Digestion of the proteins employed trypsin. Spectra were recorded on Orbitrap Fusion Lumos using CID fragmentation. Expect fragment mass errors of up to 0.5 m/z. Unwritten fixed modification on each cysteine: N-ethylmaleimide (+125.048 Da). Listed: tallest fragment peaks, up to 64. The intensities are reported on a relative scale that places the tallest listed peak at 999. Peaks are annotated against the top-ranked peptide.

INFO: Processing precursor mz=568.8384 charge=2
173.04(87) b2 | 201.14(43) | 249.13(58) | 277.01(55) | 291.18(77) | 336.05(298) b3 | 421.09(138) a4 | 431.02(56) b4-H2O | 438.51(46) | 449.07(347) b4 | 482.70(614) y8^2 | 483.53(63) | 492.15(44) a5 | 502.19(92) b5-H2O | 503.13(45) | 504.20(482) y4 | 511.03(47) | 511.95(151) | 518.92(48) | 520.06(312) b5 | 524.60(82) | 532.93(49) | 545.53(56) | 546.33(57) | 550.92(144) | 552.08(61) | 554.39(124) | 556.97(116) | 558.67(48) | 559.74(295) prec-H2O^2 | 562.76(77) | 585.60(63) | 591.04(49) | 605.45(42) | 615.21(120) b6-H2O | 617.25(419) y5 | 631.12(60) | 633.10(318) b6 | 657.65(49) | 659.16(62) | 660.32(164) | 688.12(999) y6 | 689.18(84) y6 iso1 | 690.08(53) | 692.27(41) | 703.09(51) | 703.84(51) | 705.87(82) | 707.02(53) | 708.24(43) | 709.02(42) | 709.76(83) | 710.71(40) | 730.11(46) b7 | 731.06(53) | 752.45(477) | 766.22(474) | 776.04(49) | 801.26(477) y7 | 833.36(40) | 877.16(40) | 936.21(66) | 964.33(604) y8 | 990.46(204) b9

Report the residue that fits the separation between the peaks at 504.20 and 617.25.
A residue mass of 113.08, that of leucine or isoleucine (L/I), matches the observed gap of 113.05.

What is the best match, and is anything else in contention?
TAYIALPFIK (99%)

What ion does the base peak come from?
The ion y6 gives the peak at m/z 688.12; it corresponds to the last 6 residues (ALPFIK), charge 1+.

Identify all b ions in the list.
b2, b3, b4, b5, b6, b7 and b9.